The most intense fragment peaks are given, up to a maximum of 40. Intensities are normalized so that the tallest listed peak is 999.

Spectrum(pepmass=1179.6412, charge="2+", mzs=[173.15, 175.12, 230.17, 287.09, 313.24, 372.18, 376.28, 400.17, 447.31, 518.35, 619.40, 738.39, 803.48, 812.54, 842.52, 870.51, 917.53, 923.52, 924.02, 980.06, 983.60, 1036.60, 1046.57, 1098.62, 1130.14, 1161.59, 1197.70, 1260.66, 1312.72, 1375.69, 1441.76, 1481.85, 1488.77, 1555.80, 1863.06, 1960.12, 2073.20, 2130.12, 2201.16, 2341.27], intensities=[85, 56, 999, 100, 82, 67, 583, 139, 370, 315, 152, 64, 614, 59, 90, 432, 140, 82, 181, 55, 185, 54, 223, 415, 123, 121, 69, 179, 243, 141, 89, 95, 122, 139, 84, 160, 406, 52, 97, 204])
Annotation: 230.17 (cleaved tag) | 376.28 (y1) | 447.31 (y2) | 518.35 (y3) | 619.40 (y4) | 803.48 (y6) | 842.52 (a5) | 870.51 (b5) | 917.53 (y7) | 983.60 (b6) | 1046.57 (y8) | 1098.62 (b7) | 1161.59 (y9) | 1197.70 (b8) | 1260.66 (y10) | 1312.72 (b9) | 1375.69 (y11) | 1441.76 (b10) | 1488.77 (y12) | 1555.80 (b11)
Candidate: (tmt)-ADILK(succ)LDVDENPSTAAK(tmt) - very likely
Modifications: a TMT 6/10/11-plex tag on the N-terminus, succinylation on K5 and a TMT 6/10/11-plex tag on K17 | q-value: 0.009 | Order not shown by the fragments: A1-K5, P12-S13

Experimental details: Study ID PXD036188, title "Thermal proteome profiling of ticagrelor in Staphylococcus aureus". Sample source (organism): Staphylococcus aureus. Sample conditions: tmt mix: ticagrelor doses and temperatures (2D thermal proteome profiling). Digestion protease: trypsin. The experiment used Q Exactive as its mass spectrometer.